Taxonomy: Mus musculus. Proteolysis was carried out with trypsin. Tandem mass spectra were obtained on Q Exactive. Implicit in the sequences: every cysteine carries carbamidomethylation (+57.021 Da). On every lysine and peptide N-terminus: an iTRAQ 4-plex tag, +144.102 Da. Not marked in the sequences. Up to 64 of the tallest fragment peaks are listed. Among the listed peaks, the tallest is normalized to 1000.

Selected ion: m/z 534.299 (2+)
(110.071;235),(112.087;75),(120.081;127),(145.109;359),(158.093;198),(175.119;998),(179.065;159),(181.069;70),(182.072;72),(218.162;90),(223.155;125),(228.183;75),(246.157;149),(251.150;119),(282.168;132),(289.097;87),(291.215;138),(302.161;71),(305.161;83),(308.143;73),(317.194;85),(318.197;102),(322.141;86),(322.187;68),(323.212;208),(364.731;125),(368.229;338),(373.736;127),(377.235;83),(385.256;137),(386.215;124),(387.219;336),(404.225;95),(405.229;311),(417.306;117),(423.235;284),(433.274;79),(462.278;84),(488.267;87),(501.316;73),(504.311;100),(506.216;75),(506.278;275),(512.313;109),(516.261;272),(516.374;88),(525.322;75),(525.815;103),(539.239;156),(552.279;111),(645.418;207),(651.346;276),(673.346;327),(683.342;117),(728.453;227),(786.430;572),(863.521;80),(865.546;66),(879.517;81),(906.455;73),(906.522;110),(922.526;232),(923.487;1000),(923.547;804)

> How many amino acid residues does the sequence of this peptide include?
Residue count: 7.

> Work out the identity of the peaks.
- y_1, 175.119
- y_6, 786.430
- cleaved tag, 145.109
- y_3-NH3, 368.229
- y_5, 673.346
- imm(H), 110.071
- y_1-NH3, 158.093
- y_3, 385.256
- b_1, 282.168
- b_4, 683.342
- imm(R-NH3), 112.087

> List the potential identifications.
HICQPLR
Probability: 95%

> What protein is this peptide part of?
Sperm-associated antigen 8 (Spag8, Q3V0Q6), residues 325 to 331.

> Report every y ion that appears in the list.
y1, y3, y5 and y6.